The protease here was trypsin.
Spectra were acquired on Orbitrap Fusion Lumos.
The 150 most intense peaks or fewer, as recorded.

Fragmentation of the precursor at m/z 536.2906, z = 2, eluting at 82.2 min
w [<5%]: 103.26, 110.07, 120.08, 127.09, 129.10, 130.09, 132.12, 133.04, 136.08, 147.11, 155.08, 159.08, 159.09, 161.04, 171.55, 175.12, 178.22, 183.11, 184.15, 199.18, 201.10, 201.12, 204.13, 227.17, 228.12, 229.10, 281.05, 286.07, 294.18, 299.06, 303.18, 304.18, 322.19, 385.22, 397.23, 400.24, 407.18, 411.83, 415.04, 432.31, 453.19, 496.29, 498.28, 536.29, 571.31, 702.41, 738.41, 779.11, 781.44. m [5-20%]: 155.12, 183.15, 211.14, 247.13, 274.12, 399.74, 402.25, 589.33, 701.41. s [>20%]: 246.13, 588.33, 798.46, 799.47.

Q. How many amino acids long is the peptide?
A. 9 amino acid residues.

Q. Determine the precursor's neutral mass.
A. 1070.567 Da, i.e. (m/z − 1.00728) × 2.

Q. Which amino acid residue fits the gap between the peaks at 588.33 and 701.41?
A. It works out to 113.08, which fits leucine or isoleucine (L/I) (residue mass 113.08).

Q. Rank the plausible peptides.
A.
- C(+57.02)IPLWVGAR	secure

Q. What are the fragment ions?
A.
* 175.12 = y1
* 303.18 = y3
* 402.25 = y4
* 588.33 = y5
* 701.41 = y6
* 798.46 = y7
* 399.74 = y7^2
* 274.12 = b2
* 385.22 = y4-NH3
* 781.44 = y7-NH3
* 133.04 = a1
* 246.13 = a2
* 183.15 = int(IP-CO)
* 211.14 = int(IP)
* 397.23 = int(PLW)
* 496.29 = int(PLWV)
* 159.09 = imm. W
* 184.15 = int(IP-CO) iso1
* 247.13 = a2 iso1
* 400.24 = y7^2 iso1
* 589.33 = y5 iso1
* 702.41 = y6 iso1
* 799.47 = y7 iso1